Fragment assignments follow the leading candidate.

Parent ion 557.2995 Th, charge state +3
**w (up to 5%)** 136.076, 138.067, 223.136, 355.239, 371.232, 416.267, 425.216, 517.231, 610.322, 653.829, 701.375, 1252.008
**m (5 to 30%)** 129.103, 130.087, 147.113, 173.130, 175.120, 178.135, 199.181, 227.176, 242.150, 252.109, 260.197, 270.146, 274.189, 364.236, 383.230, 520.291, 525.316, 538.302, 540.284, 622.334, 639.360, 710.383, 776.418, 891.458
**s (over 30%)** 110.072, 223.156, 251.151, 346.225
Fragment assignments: 147.113 is y1 +K, 260.197 is y2 +L, 525.316 is y4 +HQ, 639.360 is y5 +N, 776.418 is y6 +H, 610.322 is y10^2, 653.829 is y11^2 +S, 251.151 is b2 +HL, 364.236 is b3 +I, 538.302 is b5 +SS, 129.103 is y1-18, 130.087 is y1-17, 371.232 is y3-17, 622.334 is y5-17, 701.375 is y12-18^2, 346.225 is b3-18, 520.291 is b5-18, 223.156 is a2, 199.181 is int LI-28, 227.176 is int LI, 242.150 is int LQ, 252.109 is int HN, 517.231 is int HNHQ, 110.072 is Imm-H
Putative peptide: HLISSLQN(+0.98)HNHQLK (probable)
PTMs: deamidation on N8
Chemical formula: C72H116N24O22
Calculated mass: 1668.8696 Da
Error: +4.2 ppm
Share of listed intensity explained: 74%
Neutral mass: 1668.877 Da
Residues the ladder does not order: H1-L2, L6-N8, H11-Q12

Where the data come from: The sample was sourced from Homo sapiens. Proteolysis was carried out with trypsin. Fragmentation | HCD.